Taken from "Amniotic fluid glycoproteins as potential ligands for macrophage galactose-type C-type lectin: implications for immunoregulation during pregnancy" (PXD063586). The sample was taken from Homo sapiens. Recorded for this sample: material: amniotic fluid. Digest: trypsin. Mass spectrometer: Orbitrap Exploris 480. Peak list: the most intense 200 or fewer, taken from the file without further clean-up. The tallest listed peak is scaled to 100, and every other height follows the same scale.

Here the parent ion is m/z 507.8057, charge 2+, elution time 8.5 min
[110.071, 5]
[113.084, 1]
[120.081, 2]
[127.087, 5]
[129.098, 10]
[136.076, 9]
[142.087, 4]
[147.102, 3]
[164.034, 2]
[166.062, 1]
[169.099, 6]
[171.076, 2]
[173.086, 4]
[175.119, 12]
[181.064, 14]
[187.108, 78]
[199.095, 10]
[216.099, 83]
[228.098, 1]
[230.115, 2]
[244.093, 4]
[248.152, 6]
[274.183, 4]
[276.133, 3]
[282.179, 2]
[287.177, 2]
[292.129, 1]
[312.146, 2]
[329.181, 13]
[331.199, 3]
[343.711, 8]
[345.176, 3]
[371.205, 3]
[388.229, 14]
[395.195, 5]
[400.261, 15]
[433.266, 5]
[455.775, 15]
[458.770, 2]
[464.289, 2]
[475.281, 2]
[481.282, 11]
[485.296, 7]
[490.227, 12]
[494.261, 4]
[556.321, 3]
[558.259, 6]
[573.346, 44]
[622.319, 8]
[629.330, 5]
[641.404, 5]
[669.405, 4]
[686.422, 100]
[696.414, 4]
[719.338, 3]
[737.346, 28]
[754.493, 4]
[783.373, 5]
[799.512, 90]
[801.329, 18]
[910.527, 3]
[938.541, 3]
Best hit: SQILK(cam)NVR (90%)
Mods: carbamidomethylation on K5
Monoisotopic mass: 1013.5982 Da
Matched intensity: 55%
Bond coverage: 7 of 7
Protein: Inter-alpha-trypsin inhibitor heavy chain H1 (ITIH1, P19827)
Residues: 414-421
Measured neutral mass: 1013.597 Da
Explained peaks:
ion	m/z
y1	175.12
b2	216.10
y2	274.18
y4++	287.18
b3	329.18
y3-NH3	371.21
y3	388.23
y6++	400.26
y7-NH3++	455.78
y7++	464.29
y4-NH3	556.32
y4	573.35
y5-NH3	669.41
y5	686.42
y6	799.51